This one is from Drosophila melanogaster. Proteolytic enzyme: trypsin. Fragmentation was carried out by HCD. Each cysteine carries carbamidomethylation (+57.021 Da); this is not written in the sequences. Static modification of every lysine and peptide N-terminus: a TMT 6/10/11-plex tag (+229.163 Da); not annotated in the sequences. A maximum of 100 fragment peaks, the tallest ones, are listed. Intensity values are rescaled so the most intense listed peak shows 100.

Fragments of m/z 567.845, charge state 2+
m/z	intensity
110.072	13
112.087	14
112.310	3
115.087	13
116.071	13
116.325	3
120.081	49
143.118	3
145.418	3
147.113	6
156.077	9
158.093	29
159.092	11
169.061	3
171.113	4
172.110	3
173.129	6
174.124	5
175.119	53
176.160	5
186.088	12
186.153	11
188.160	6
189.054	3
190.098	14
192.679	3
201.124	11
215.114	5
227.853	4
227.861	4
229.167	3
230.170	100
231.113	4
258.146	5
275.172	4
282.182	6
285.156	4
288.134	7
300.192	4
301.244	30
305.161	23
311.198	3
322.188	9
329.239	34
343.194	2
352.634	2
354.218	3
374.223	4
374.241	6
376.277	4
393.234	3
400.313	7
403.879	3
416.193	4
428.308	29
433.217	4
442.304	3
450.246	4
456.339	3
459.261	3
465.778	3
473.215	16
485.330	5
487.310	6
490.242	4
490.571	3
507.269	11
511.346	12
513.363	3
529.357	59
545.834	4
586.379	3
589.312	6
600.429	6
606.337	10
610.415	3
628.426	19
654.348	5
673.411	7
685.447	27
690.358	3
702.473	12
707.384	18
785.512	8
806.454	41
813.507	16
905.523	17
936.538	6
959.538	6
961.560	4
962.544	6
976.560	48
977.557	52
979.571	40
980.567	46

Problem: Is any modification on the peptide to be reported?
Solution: No, there is none to report.

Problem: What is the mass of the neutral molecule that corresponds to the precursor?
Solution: The neutral mass is 1133.675 Da, from (m/z − 1.00728) × 2.

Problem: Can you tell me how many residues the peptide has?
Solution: Its length is 8 residues.

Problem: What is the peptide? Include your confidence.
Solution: VVTVGQFR
Probability correct: 99%
Other possibilities: -

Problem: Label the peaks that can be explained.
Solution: 112.087: imm(R-NH3), 120.081: imm(F), 158.093: y1-NH3, 173.129: int(VT-CO), 175.119: y1, 186.088: int(GQ), 201.124: int(VT), 230.170: intact tag, 258.146: int(TVG), 282.182: int(VTV-H2O), 285.156: int(VGQ), 300.192: int(VTV), 301.244: a1, 305.161: y2-NH3, 322.188: y2, 329.239: b1, 400.313: a2, 428.308: b2, 433.217: y3-NH3, 450.246: y3, 490.242: y4-NH3, 507.269: y4, 511.346: b3-H2O, 529.357: b3, 589.312: y5-NH3, 600.429: a4, 606.337: y5, 610.415: b4-H2O, 628.426: b4, 685.447: b5, 690.358: y6-NH3, 707.384: y6, 785.512: a6, 806.454: y7, 813.507: b6

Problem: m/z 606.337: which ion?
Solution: Ion: y5. m/z: 606.337. Corresponds to the last 5 residues (VGQFR), charge 1+.

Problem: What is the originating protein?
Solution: Vacuolar protein sorting-associated protein 29 (Vps29, Q9VPX5), residues 74 to 81.

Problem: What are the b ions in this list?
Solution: b1, b2, b3, b4, b5 and b6.